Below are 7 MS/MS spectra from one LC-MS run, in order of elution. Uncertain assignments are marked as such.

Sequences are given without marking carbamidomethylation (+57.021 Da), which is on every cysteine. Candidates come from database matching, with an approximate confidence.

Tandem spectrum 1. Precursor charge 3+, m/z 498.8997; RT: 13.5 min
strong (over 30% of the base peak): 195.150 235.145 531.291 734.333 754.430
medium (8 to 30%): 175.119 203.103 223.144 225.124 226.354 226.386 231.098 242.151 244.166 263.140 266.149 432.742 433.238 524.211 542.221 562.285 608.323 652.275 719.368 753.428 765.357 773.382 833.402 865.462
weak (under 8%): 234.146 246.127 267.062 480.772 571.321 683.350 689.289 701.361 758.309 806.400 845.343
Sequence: HSSETFSSTPSATR
Match confidence: high
Bonds covered: 5 of 13
Peaks accounted for: 175.119 y1; 266.149 y5++; 524.211 b5-H2O; 531.291 y5; 542.221 b5; 689.289 b6; 701.361 y7-H2O; 719.368 y7; 758.309 b7-H2O; 806.400 y8; 845.343 b8-H2O

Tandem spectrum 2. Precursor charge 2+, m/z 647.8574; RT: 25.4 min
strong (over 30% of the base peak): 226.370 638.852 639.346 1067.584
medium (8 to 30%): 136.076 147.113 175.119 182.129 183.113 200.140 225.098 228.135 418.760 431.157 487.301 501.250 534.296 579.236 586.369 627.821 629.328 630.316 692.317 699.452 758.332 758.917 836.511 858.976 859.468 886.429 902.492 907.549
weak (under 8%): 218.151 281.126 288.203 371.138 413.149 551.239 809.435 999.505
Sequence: QVCAHIVQAIR
Match confidence: very high
Bonds covered: 8 of 10
Peaks accounted for: 175.119 y1; 200.140 a2; 228.135 b2; 288.203 y2; 371.138 b3-NH3; 418.760 y7++; 487.301 y4; 534.296 y9++; 579.236 b5-NH3; 586.369 y5; 638.852 precursor-H2O++; 639.346 precursor-NH3++; 692.317 b6-NH3; 699.452 y6; 836.511 y7; 907.549 y8; 1067.584 y9

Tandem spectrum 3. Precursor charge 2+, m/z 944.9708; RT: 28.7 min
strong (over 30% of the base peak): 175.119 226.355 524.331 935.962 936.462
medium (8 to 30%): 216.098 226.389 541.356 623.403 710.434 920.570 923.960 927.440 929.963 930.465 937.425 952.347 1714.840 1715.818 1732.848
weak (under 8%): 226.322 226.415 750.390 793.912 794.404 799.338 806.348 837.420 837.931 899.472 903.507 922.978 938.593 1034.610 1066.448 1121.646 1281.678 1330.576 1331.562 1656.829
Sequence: SQSSSNCSNPISVPLRR
Match confidence: high
Bonds covered: 6 of 16
Peaks accounted for: 175.119 y1; 216.098 b2; 524.331 y4-NH3; 541.356 y4; 623.403 y5-NH3; 710.434 y6-NH3; 750.390 y13++; 793.912 y14++; 837.420 y15++; 920.570 y8-NH3; 935.962 precursor-H2O++; 936.462 precursor-NH3++; 952.347 b9; 1034.610 y9-NH3; 1121.646 y10-NH3; 1281.678 y11-NH3; 1330.576 b13-H2O; 1331.562 b13-NH3; 1656.829 y15-NH3; 1714.840 b16

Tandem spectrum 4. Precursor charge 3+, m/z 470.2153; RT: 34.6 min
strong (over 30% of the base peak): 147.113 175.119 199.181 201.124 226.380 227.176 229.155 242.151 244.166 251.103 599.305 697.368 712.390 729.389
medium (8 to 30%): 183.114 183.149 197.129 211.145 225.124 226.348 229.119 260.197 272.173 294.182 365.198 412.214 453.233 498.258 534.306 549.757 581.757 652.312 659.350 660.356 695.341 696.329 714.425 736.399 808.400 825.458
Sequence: DLEEELDM[+15.9949]KDR
Match confidence: low
Peaks accounted for: 175.119 y1; 201.124 a2; 229.119 b2; 581.757 y9-H2O++; 729.389 y6-CH4SO

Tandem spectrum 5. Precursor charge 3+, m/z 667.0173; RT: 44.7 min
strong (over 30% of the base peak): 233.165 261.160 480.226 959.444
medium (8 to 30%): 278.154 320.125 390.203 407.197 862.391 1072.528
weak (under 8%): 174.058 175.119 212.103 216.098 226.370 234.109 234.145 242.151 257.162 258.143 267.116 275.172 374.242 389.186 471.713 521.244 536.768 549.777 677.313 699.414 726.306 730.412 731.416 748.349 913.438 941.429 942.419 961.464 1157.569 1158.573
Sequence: LNQCNLQTQTVTVNPIR
Match confidence: low
Peaks accounted for: 175.119 y1; 699.414 y6

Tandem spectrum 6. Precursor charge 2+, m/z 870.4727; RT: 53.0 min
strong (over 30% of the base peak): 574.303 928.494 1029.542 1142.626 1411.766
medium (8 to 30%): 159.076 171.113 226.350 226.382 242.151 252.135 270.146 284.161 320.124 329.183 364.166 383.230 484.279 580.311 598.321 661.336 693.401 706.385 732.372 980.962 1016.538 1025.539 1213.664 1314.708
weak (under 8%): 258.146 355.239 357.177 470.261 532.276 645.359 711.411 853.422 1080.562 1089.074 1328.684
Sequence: GLASPTAITPVASPICGK
Match confidence: very high
Bonds covered: 12 of 17
Peaks accounted for: 159.076 internal AS; 171.113 b2; 242.151 b3; 252.135 internal PTA-H2O; 258.146 internal VAS; 270.146 internal PTA; 329.183 b4; 357.177 internal ASPT; 364.166 y3; 383.230 internal PTAI; 484.279 internal PTAIT; 574.303 y5; 580.311 b7-H2O; 598.321 b7; 661.336 y6; 693.401 b8-H2O; 706.385 y14++; 711.411 b8; 732.372 y7; 928.494 y9; 1029.542 y10; 1142.626 y11; 1213.664 y12; 1314.708 y13; 1411.766 y14

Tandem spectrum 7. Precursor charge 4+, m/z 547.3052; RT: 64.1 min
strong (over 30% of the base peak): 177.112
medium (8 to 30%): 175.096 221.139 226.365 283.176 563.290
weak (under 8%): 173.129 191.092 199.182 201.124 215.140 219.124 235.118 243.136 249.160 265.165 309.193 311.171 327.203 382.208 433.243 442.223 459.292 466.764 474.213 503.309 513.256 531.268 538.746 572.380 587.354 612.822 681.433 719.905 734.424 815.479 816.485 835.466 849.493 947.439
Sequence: RYPTVHEIEVIGGYLALQK
Match confidence: high
Bonds covered: 6 of 18
Peaks accounted for: 442.223 b7++; 459.292 y4; 563.290 b9++; 572.380 y5; 612.822 b10++; 849.493 y8

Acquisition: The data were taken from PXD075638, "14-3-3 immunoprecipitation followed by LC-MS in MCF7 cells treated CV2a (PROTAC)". Species sampled: Homo sapiens. Pan-14-3-3 antibody immunoprecipitation from 1 mg lysate on protein A/G magnetic beads, on-bead trypsin digestion, C18 desalting; nanoLC C18 50 cm, 68 min gradient, Orbitrap Exploris 480, DDA HCD positive mode. The sample: strain: MCF7; material: cells; extract: pan-14-3-3 immunoprecipitation. The proteins had been digested by trypsin. The mass spectrometer used was Orbitrap Exploris 480, with HCD as the fragmentation method.